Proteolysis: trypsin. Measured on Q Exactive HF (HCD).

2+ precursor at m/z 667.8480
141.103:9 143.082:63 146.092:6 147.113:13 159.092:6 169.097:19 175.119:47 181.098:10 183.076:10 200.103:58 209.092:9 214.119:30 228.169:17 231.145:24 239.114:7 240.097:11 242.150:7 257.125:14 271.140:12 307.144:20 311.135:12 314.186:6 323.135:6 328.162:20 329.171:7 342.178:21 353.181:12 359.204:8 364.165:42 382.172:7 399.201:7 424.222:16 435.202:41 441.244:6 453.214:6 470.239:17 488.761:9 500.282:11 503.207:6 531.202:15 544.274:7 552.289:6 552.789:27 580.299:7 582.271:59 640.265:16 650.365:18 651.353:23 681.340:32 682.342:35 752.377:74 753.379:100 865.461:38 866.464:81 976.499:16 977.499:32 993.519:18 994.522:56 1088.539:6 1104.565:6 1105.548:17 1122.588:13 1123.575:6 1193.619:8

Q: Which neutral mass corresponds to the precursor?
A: Result 1333.681 Da; calc: (m/z − 1.00728) × 2.

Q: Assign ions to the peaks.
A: [(147.113, "y1"), (307.144, "y2"), (364.165, "y3"), (435.202, "y4"), (582.271, "y5"), (681.340, "y6"), (752.377, "y7"), (865.461, "y8"), (993.519, "y9"), (143.082, "b2"), (214.119, "b3"), (342.178, "b4"), (470.239, "b5"), (976.499, "y9-NH3"), (453.214, "b5-NH3"), (271.140, "internal AAQ"), (328.162, "internal AQQ"), (399.201, "internal AAQQ"), (441.244, "internal AQQI")]

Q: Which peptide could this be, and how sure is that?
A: AAAQQIAVFAGC(+57.02)K
Confidence in the match: near certain